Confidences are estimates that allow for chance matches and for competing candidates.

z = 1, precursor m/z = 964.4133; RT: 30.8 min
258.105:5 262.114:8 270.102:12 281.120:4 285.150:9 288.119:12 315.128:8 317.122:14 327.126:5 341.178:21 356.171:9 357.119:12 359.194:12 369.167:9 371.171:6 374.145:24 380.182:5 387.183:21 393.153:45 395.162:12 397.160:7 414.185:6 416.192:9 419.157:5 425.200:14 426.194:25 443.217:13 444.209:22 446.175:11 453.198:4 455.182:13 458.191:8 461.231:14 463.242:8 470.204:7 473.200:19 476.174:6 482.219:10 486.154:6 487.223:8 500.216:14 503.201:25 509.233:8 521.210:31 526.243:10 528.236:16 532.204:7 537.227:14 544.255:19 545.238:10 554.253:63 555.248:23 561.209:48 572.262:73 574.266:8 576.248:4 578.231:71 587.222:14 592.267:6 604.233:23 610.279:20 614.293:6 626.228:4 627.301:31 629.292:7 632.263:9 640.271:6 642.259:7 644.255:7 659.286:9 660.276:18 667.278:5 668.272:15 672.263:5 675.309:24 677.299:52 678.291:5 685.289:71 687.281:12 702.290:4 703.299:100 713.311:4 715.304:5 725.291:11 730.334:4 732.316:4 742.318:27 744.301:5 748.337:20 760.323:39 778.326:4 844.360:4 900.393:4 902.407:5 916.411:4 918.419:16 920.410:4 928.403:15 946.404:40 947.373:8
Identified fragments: y2 (262.114); y3 (393.153); y4 (521.210); y5 (578.231); y6 (677.299); y7 (748.337); b3 (288.119); b4 (387.183); b5 (444.209); b6 (572.262); b7 (703.299); b8 (760.323); y4-H2O (503.201); y5-NH3 (561.209); y6-NH3 (660.276); b4-H2O (369.167); b5-H2O (426.194); b6-H2O (554.253); b7-H2O (685.289); b8-H2O (742.318); a4 (359.194); a7 (675.309); a8 (732.316); parent-H2O (946.404); parent-NH3 (947.373); int(VGQ) (285.150); int(GQM) (317.122); int(GQMG) (374.145); int(VGQM) (416.192); b6-H2O 13C (555.248); y6 13C (678.291)
Top hit: ESAVGQMGW
Confidence in the match: 99%
Other candidates: nothing close
Chemical formula: C41H61N11O14S
Theoretical neutral mass: 963.4120 Da
Intensity explained: 60%
Organism: Homo sapiens
Precursor neutral mass: 963.406 Da
Residues the ladder does not order: E1-S2

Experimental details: Taxonomy: Homo sapiens. Recorded for this sample: material: pleural effusion cells; clinical group: epithelioid malignant pleural mesothelioma; extract: HLA class I peptides (W6/32 immunoprecipitation). Protease digestion: not performed. The peptides were measured on Bruker Daltonics timsTOF series.